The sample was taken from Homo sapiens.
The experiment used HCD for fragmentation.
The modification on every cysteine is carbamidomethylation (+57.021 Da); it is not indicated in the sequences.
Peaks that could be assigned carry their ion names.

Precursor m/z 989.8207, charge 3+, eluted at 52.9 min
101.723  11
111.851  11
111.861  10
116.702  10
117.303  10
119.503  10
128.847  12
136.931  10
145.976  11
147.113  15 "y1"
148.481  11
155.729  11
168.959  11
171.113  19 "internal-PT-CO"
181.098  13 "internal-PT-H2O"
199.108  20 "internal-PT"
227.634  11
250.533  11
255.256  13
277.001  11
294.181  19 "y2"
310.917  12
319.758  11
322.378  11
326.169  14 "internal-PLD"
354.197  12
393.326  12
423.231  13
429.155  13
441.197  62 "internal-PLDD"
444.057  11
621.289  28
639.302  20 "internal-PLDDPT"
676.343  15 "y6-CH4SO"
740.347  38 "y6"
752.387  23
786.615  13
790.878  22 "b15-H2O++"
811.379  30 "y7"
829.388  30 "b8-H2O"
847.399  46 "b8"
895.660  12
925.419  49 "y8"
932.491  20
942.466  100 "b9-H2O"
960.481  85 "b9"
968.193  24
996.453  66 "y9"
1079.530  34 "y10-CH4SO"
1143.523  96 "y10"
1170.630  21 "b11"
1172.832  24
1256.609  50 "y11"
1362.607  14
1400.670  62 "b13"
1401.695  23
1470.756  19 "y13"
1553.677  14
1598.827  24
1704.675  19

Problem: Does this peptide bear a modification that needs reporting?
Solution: Affirmative: oxidation on M23.

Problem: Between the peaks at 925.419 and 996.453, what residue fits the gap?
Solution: The interval measures 71.034 and matches alanine (A), residue mass 71.037.

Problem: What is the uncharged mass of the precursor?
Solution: With 1.00728 as the proton mass, (m/z − 1.00728) × 3 = 2966.440 Da.

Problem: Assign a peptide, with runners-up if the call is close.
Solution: TYVHSSATIPLDDPTLLFANAGM[Oxidation]NQFK (99%)